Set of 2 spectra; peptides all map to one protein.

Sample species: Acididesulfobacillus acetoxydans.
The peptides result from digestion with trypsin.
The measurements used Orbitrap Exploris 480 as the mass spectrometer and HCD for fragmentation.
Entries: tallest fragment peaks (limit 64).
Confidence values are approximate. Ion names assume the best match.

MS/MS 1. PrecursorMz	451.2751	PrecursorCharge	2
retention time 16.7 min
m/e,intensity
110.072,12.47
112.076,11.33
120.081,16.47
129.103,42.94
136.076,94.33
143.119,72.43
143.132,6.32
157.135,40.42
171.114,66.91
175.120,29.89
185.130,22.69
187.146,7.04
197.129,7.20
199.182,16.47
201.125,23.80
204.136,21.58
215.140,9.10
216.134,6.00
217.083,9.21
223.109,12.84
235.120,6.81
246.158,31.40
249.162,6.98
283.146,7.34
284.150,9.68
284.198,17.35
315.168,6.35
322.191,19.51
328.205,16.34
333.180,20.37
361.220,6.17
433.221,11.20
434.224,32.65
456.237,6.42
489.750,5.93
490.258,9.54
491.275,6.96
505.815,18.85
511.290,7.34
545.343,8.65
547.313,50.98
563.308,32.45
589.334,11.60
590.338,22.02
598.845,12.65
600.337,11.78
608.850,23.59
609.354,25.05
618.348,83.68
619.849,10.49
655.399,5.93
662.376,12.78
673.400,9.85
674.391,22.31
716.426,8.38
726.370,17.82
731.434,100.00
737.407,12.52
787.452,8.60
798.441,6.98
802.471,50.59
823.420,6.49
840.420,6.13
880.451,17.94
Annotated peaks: y2 +GK at 204.136 | y3 +E at 333.180 | y4 +T at 434.224 | y5 +L at 547.313 | y6 +A at 618.348 | y7 +L at 731.434 | y8 +A at 802.471 | b2 +VA at 171.114 | b3 +L at 284.198 | y1-H2O at 129.103 | y3-H2O at 315.168 | y6-H2O at 600.337 | a2 at 143.119 | internal AL-CO at 157.135 | internal AL at 185.130 | internal LT-CO at 187.146 | internal LT-H2O at 197.129 | internal LT at 215.140
Best candidate: VALALTEGK, high, 99%

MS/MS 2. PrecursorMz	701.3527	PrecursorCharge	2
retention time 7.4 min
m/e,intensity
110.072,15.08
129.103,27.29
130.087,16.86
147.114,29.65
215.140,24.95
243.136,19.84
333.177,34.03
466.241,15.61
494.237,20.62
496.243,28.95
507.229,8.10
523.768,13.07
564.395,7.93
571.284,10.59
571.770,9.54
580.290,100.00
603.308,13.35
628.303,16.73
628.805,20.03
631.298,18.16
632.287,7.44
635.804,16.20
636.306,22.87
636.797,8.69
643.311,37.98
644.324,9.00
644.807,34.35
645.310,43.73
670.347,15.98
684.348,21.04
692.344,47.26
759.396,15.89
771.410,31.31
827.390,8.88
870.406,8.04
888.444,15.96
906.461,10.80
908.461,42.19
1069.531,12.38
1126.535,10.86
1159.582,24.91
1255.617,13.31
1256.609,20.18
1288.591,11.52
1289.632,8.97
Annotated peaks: y1 +K at 147.114 | y3 +GE at 333.177 | y4 +Y at 496.243 | y5 +F at 643.311 | y6 +K at 771.410 | y7 +H at 908.461 | y10 +GGH at 1159.582 | y10 2+ at 580.290 | y11 +E at 1288.591 | y11 2+ at 644.807 | b2 +IE at 243.136 | b5 +GGH at 494.237 | b6 +H at 631.298 | b7 +K at 759.396 | b8 +F at 906.461 | b9 +Y at 1069.531 | b10 +G at 1126.535 | b11 2+ +E at 628.303 | y1-H2O at 129.103 | y1-NH3 at 130.087 | y10-H2O 2+ at 571.284 | y10-NH3 2+ at 571.770 | y11-H2O 2+ at 635.804 | y11-NH3 2+ at 636.306 | b8-H2O at 888.444 | a2 at 215.140 | a5 at 466.241 | precursor-H2O 2+ at 692.344 | imm. H at 110.072 | b11 2+ isotope at 628.805 | y11 2+ isotope at 645.310
Best candidate: IEGGHHKFYGEK, high, 99%

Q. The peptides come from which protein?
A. UPF0251 protein DEACI_1024 (DEACI_1024, A0A8S0WWQ1).

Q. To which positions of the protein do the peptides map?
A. VALALTEGK (77-85), IEGGHHKFYGEK (89-100).

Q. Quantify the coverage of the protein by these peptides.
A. A total of 21 of 204 residues (10%).